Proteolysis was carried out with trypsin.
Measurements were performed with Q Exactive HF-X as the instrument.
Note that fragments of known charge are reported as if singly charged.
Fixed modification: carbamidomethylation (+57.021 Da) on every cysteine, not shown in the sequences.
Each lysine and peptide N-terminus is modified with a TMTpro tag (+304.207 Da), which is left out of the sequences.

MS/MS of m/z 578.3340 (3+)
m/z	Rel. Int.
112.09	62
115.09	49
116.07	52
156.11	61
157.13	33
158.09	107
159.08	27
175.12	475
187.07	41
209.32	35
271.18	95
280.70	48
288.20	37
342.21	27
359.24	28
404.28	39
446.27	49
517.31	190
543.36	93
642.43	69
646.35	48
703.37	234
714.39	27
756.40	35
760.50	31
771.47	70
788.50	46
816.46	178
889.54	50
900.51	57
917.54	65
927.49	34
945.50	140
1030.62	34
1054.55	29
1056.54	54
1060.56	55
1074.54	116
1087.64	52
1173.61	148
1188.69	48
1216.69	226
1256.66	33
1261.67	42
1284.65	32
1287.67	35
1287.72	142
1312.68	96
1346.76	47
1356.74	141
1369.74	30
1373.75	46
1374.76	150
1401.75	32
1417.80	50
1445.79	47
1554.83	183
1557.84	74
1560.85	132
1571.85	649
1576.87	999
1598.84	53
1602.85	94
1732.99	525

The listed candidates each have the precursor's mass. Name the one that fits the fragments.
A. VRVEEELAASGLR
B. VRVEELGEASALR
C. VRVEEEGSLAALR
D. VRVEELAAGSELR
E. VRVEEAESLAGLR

B, namely VRVEELGEASALR. Tally of matched b and y ions: 11 for A, 21 for B, 14 for C, 13 for D and 11 for E.

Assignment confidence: firm
Fragment ions: 112.09: immonium R-NH3, 158.09: y1-NH3+, 159.08: internal AS, 175.12: y1+, 187.07: internal GE, 271.18: y2-NH3+, 280.70: b2++, 288.20: y2+, 342.21: y3-NH3+, 359.24: y3+, 404.28: b1+, 446.27: y4+, 517.31: y5+, 543.36: b2-NH3+, 642.43: b3-NH3+, 646.35: y6+, 703.37: y7+, 714.39: b11-H2O++, 760.50: a4+, 771.47: b4-NH3+, 788.50: b4+, 816.46: y8+, 889.54: a5+, 900.51: b5-NH3+, 917.54: b5+, 927.49: y9-H2O+, 945.50: y9+, 1030.62: b6+, 1056.54: y10-H2O+, 1074.54: y10+, 1087.64: b7+, 1173.61: y11+, 1188.69: a8+, 1216.69: b8+, 1287.72: b9+, 1312.68: y12-NH3+, 1346.76: a10+, 1356.74: b10-H2O+, 1374.76: b10+, 1417.80: a11+, 1445.79: b11+, 1732.99: parent+